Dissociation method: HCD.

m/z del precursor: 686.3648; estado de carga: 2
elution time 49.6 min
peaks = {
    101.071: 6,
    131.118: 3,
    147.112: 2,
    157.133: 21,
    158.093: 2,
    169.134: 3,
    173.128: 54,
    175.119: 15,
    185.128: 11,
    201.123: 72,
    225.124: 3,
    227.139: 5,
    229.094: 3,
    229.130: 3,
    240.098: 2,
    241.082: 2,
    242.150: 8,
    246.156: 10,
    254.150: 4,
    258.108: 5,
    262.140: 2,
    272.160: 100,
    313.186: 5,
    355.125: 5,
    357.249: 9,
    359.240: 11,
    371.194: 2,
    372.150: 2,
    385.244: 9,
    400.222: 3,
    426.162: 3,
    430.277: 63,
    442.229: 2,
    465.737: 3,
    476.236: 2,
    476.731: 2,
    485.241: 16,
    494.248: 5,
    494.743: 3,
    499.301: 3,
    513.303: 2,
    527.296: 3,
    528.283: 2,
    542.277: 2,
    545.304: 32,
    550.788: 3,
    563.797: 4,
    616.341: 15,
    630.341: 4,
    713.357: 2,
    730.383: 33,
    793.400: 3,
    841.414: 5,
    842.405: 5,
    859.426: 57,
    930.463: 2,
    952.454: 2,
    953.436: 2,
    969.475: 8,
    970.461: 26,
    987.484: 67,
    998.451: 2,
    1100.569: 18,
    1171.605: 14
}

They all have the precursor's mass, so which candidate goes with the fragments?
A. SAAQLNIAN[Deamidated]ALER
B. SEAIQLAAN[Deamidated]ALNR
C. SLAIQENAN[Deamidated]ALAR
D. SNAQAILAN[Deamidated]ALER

C; SLAIQENAN[Deamidated]ALAR.

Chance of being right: 99%
Peak assignments: 272.160 b3; 201.123 b2; 987.484 y9; 430.277 y4; 859.426 y8; 173.128 a2; 730.383 y7; 545.304 y5; 970.461 y9-NH3; 157.133 internal LA-CO; 1100.569 y10; 485.241 y9-H2O^2; 175.119 y1; 616.341 y6; 1171.605 y11; 359.240 y3; 185.128 internal LA; 246.156 y2; 357.249 a4; 385.244 b4; 242.150 internal IQ; 969.475 y9-H2O; 101.071 imm(Q); 258.108 internal QE; 313.186 internal AIQ; 494.248 y9^2; 842.405 y8-NH3; 841.414 y8-H2O; 254.150 b3-H2O; 229.130 y2-NH3; 550.788 y10^2; 528.283 y5-NH3; 158.093 y1-NH3; 713.357 y7-NH3; 371.194 internal IQE; 542.277 y10-NH3^2; 240.098 internal QE-H2O; 442.229 internal AIQE; 513.303 b5; 372.150 internal QEN